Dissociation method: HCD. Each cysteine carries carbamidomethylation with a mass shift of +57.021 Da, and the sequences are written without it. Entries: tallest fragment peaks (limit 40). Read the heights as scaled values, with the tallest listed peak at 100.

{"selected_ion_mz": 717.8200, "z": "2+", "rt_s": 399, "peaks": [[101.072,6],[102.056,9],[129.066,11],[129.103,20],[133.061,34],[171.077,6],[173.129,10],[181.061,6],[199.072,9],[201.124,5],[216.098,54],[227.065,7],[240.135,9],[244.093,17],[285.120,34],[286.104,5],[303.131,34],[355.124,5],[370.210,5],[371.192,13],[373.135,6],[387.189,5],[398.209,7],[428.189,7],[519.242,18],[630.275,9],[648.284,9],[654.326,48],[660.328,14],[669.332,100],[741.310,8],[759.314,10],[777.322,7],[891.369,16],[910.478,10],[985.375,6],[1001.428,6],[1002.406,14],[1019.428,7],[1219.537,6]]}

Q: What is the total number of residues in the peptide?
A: 12 residues in total.

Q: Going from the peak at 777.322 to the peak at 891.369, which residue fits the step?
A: Measured gap 114.047 versus residue mass 114.043: a match to asparagine (N).

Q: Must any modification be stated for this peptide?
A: None to report.

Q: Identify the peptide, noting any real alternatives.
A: TNSLQNEEKEEN
Probability: 0.99

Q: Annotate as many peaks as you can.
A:
  216.098 b2
  285.120 b3-H2O
  303.131 b3
  133.061 y1
  519.242 y4
  244.093 y2-H2O
  891.369 y7
  1002.406 y8-NH3
  759.314 y6-H2O
  173.129 SL-CO internal
  630.275 y5-H2O
  648.284 y5
  199.072 b2-NH3
  102.056 imm(E)
  1019.428 y8
  777.322 y6
  373.135 y3-H2O
  1219.537 y10
  101.072 imm(Q)
  286.104 b3-NH3
  201.124 SL internal
  387.189 EEK internal

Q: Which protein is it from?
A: Sperm surface protein Sp17 (SPA17, Q15506), residues 139 to 150.

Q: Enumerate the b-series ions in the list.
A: b2 and b3.

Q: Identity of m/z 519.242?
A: m/z 519.242 is identified as y4, representing the last 4 residues (KEEN), charge 1+.